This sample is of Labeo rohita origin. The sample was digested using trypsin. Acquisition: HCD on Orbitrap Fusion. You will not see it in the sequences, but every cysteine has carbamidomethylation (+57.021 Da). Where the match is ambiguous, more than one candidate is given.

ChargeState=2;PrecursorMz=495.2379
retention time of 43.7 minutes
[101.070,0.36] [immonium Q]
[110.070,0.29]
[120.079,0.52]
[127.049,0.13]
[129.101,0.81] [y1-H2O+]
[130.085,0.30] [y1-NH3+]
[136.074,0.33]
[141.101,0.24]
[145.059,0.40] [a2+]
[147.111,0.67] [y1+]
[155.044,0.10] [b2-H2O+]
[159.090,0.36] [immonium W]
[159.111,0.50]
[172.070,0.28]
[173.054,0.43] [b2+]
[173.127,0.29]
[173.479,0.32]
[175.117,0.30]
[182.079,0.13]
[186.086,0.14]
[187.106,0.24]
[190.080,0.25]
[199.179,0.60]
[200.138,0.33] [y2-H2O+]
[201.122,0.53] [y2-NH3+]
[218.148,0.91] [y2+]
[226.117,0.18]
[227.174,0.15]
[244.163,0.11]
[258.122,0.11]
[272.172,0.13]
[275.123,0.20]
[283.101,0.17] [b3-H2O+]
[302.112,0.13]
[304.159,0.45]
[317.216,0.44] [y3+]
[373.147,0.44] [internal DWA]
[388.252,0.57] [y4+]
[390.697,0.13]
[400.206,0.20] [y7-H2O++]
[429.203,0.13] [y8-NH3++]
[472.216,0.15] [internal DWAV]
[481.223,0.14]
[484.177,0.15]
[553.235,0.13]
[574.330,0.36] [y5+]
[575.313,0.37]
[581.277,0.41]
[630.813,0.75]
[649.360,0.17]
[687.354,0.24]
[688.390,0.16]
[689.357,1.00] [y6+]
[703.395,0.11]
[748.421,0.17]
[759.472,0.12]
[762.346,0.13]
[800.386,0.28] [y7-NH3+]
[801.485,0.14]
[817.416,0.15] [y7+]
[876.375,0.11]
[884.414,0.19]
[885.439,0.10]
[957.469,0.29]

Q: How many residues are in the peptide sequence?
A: Number of residues: 9.

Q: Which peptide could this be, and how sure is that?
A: DGQDWAVAK
Probability correct: 0.99

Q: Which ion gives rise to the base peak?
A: Assignment for m/z 689.357: y6+, i.e. the last 6 residues (DWAVAK), charge 1+.

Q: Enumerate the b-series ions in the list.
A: b2.

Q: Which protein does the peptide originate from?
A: Alpha-kinase 1 (ROHU_018253, A0A498NF89), residues 988 to 996.